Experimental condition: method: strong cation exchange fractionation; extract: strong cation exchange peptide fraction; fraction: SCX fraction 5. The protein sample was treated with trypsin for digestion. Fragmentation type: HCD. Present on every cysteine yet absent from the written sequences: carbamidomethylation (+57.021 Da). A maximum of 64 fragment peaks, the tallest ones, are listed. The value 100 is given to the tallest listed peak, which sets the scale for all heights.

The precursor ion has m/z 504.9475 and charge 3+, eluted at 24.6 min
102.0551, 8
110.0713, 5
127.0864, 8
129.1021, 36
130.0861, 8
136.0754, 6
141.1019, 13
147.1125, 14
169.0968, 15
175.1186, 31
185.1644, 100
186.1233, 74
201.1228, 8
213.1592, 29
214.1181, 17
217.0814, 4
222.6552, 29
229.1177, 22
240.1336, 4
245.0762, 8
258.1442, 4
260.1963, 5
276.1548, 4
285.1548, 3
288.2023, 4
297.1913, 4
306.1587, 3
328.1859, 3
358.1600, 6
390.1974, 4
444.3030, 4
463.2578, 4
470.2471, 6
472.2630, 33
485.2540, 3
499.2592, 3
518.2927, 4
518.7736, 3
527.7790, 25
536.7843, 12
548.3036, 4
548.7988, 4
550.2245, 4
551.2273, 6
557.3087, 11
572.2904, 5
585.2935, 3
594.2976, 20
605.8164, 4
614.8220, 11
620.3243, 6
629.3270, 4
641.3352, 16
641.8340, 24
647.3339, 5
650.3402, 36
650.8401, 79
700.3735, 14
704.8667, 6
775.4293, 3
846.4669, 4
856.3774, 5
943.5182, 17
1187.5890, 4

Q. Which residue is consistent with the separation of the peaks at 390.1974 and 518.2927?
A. The distance between the peaks is 128.0953, which fits the residue mass of lysine (K), 128.0950.

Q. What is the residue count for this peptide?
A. The peptide has 13 residues.

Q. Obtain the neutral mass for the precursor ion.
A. Subtract 1.00728 from the m/z and multiply the result by 3: 1511.821 Da.

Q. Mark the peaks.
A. 185.1644 [a2] | 650.8401 [y11^2+] | 129.1021 [y1-H2O] | 472.2630 [y8^2+] | 213.1592 [b2] | 527.7790 [y9-H2O^2+] | 641.8340 [y11-H2O^2+] | 229.1177 [internal ID] | 594.2976 [y10^2+] | 943.5182 [y8] | 169.0968 [internal PA] | 700.3735 [y12^2+] | 147.1125 [y1] | 141.1019 [internal PA-CO] | 536.7843 [y9^2+] | 201.1228 [internal ID-CO] | 130.0861 [y1-NH3] | 102.0551 [imm E] | 245.0762 [internal DE] | 358.1600 [internal IDE] | 647.3339 [y5] | 390.1974 [y3] | 518.2927 [y4] | 629.3270 [y5-H2O] | 463.2578 [y8-H2O^2+] | 1187.5890 [y10] | 846.4669 [y7] | 297.1913 [internal PAK] | 276.1548 [y2] | 217.0814 [internal DE-CO] | 258.1442 [y2-H2O] | 775.4293 [y6] | 585.2935 [y10-H2O^2+] | 328.1859 [internal VID]

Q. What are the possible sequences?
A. {"LVIDEPAKEKNEK": "almost certain"}

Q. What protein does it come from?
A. Hepatoma-derived growth factor (HDGF, P51858), residues 139 to 151.

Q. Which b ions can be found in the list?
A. b2.

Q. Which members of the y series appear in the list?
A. y1, y2, y3, y4, y5, y6, y7, y8, y9, y10, y11 and y12.

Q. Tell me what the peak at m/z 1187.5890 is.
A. m/z 1187.5890 is y10: the last 10 residues (DEPAKEKNEK), charge 1+.